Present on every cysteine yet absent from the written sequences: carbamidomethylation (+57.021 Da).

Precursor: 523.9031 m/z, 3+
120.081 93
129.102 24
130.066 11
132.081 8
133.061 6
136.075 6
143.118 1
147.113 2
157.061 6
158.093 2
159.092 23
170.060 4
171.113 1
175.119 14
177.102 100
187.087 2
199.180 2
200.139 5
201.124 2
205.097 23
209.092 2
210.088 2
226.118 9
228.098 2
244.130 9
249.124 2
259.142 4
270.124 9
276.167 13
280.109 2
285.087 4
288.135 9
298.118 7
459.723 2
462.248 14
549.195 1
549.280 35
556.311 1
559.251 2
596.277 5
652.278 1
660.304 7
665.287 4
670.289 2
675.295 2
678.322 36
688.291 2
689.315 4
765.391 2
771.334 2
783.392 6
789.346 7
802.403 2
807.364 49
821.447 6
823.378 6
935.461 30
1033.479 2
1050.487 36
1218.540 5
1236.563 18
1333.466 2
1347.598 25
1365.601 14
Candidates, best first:
* GFEWDKEESWTR (99%)
Mods: none
Elemental formula: C71H96N18O23
Precursor mass error: -1.3 ppm
Neutral mass: 1568.687 Da
Residues the ladder does not order: G1-F2
Ions assigned: 120.081 = imm. F | 158.093 = y1-NH3 | 159.092 = imm. W | 175.119 = y1 | 177.102 = a2 | 187.087 = b2-H2O | 205.097 = b2 | 244.130 = internal DK | 259.142 = y2-NH3 | 270.124 = internal WT-H2O | 276.167 = y2 | 288.135 = internal WT | 459.723 = y7-NH3^2+ | 462.248 = y3 | 549.280 = y4 | 559.251 = internal EWDK | 660.304 = y5-H2O | 678.322 = y5 | 789.346 = y6-H2O | 807.364 = y6 | 935.461 = y7 | 1050.487 = y8 | 1236.563 = y9 | 1347.598 = y10-H2O | 1365.601 = y10

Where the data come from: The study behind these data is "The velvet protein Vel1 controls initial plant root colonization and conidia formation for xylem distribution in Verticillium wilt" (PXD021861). This sample is of Verticillium dahliae JR2 origin. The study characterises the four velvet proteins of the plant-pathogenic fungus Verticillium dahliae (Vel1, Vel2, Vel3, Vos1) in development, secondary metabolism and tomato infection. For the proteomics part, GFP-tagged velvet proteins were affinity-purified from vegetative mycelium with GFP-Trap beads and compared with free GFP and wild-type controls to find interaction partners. Proteins were subjected to digestion with trypsin. Instrument = Q Exactive HF. Multiply charged fragments may be listed at their singly charged m/z, since the data were charge-deconvoluted.